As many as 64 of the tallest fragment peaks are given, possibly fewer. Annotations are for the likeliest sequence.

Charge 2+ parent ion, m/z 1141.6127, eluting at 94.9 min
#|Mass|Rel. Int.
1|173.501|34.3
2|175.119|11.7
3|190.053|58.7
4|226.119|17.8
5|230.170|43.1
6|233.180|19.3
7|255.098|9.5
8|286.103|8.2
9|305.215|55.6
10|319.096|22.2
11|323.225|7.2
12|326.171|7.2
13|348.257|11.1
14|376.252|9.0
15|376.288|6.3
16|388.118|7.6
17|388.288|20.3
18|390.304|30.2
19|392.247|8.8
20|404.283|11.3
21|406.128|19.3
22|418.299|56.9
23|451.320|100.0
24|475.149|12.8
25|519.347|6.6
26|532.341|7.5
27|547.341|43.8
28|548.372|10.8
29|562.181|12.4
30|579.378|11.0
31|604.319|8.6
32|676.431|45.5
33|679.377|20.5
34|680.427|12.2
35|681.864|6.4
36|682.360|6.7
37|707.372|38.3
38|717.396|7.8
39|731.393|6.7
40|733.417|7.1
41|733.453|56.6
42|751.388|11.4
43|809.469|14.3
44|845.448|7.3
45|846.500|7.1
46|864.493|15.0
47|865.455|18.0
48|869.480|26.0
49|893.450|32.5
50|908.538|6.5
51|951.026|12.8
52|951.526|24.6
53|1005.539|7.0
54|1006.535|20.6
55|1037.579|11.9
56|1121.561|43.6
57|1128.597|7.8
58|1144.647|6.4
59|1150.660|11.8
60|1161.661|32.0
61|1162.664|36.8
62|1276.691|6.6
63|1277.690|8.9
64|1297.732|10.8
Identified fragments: 451.320 -> y1 +K(tmtpro), 579.378 -> y2 +Q, 676.431 -> y3 +P, 733.453 -> y4 +G, 864.493 -> y5 +M, 951.526 -> y6 +S, 1161.661 -> y8 +PL, 1276.691 -> y9 +D, 418.299 -> b1 +(tmtpro)-L, 547.341 -> b2 +E, 707.372 -> b3 +C(cam), 893.450 -> b4 +W, 1006.535 -> b5 +I, 1121.561 -> b6 +D, 390.304 -> a1, 519.347 -> a2, 679.377 -> a3, 865.455 -> a4, 226.119 -> internal-PQ, 326.171 -> internal-IDP, 305.215 -> tag ion, 1162.664 -> y8 M+1, 1277.690 -> y9 M+1
Putative peptide: (tmtpro)-LEC(cam)WIDPLSMGPQK(tmtpro), probability 99%
Theoretical neutral mass: 2281.2096 Da | Share of listed intensity explained: 57% | Backbone bonds with an ion: 12 of 13 | Protein's organism: Rattus norvegicus

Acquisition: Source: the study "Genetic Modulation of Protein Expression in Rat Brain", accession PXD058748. Material from Rattus norvegicus was analysed. Recorded for this sample: material: whole brain. Digestion: trypsin. Instrument and fragmentation method: Orbitrap Fusion, HCD.